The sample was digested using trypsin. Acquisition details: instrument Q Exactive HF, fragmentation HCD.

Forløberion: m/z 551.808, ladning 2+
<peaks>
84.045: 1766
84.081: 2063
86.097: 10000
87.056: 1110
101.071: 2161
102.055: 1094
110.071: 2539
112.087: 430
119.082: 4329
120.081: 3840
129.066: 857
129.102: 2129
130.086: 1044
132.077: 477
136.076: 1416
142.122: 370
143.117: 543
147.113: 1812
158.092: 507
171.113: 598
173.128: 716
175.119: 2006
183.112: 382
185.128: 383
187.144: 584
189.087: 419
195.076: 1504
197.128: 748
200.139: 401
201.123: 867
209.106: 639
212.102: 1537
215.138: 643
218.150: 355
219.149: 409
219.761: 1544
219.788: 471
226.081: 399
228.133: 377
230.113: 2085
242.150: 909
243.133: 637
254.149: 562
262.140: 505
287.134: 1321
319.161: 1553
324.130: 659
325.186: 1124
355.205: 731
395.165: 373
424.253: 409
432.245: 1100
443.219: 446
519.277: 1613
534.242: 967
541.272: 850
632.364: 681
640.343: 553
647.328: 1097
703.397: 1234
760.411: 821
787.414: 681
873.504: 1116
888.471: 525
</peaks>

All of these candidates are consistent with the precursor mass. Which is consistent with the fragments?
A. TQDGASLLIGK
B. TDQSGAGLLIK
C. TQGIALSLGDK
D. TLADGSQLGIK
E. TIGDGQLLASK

Option: C; peptide: TQGIALSLGDK. Matching b and y ions: 3 for A, 1 for B, 10 for C, 3 for D and 3 for E.

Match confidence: 0.99
Assignments: 147.113 [y1], 262.140 [y2], 319.161 [y3], 432.245 [y4], 519.277 [y5], 632.364 [y6], 703.397 [y7], 873.504 [y9], 230.113 [b2], 287.134 [b3], 129.102 [y1-H2O], 130.086 [y1-NH3], 212.102 [b2-H2O], 242.150 [internal-GIA], 84.045 [immonium Q-NH3], 84.081 [immonium K-NH3], 86.097 [immonium L/I], 101.071 [immonium Q]